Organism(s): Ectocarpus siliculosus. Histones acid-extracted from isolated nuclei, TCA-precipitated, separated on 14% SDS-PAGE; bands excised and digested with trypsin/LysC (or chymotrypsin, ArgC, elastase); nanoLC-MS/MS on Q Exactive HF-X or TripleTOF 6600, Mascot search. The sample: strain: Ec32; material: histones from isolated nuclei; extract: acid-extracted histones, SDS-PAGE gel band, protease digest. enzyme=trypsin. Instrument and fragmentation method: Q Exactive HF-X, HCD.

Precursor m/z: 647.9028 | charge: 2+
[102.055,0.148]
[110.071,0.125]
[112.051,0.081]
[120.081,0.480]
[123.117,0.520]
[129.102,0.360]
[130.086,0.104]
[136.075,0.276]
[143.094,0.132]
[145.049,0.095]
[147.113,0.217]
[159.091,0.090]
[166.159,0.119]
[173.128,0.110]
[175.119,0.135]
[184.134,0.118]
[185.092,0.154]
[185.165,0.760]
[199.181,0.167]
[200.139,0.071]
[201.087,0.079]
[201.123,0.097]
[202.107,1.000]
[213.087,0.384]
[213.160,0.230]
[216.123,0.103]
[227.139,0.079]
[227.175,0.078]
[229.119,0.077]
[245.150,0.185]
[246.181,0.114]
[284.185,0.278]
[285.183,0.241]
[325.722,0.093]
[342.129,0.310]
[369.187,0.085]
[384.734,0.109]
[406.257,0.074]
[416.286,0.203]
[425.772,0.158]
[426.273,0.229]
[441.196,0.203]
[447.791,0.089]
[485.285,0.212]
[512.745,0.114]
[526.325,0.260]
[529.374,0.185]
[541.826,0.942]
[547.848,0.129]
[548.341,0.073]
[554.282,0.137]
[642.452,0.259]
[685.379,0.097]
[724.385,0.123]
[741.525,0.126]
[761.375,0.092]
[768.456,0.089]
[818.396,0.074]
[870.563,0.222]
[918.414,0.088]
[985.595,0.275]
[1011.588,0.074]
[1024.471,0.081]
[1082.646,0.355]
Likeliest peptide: LVPDEVIIGIVK (almost certain)
Precursor mass error: +0.2 ppm; Bonds covered: 9 of 11; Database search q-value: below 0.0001; Source protein: Adenylate kinase (ADK, D7FQE8); Location: 176-187; Species: Ectocarpus siliculosus; Order not fixed by the main ion series: L1-V2, G9-I10
Interpreted peaks:
[102.055,0.148] = imm. E
[110.071,0.125] = unknown
[112.051,0.081] = unknown
[120.081,0.480] = unknown
[123.117,0.520] = unknown
[129.102,0.360] = y1-H2O
[130.086,0.104] = y1-NH3
[136.075,0.276] = unknown
[143.094,0.132] = unknown
[145.049,0.095] = unknown
[147.113,0.217] = y1
[159.091,0.090] = unknown
[166.159,0.119] = unknown
[173.128,0.110] = unknown
[175.119,0.135] = unknown
[184.134,0.118] = unknown
[185.092,0.154] = unknown
[185.165,0.760] = a2
[199.181,0.167] = unknown
[200.139,0.071] = unknown
[201.087,0.079] = unknown
[201.123,0.097] = unknown
[202.107,1.000] = unknown
[213.087,0.384] = unknown
[213.160,0.230] = b2
[216.123,0.103] = unknown
[227.139,0.079] = unknown
[227.175,0.078] = unknown
[229.119,0.077] = unknown
[245.150,0.185] = unknown
[246.181,0.114] = y2
[284.185,0.278] = unknown
[285.183,0.241] = unknown
[325.722,0.093] = unknown
[342.129,0.310] = PDE internal
[369.187,0.085] = unknown
[384.734,0.109] = unknown
[406.257,0.074] = unknown
[416.286,0.203] = y4
[425.772,0.158] = unknown
[426.273,0.229] = unknown
[441.196,0.203] = VPDE internal
[447.791,0.089] = unknown
[485.285,0.212] = unknown
[512.745,0.114] = unknown
[526.325,0.260] = unknown
[529.374,0.185] = y5
[541.826,0.942] = y10(2+)
[547.848,0.129] = unknown
[548.341,0.073] = unknown
[554.282,0.137] = b5
[642.452,0.259] = y6
[685.379,0.097] = unknown
[724.385,0.123] = unknown
[741.525,0.126] = y7
[761.375,0.092] = unknown
[768.456,0.089] = unknown
[818.396,0.074] = unknown
[870.563,0.222] = y8
[918.414,0.088] = unknown
[985.595,0.275] = y9
[1011.588,0.074] = unknown
[1024.471,0.081] = unknown
[1082.646,0.355] = y10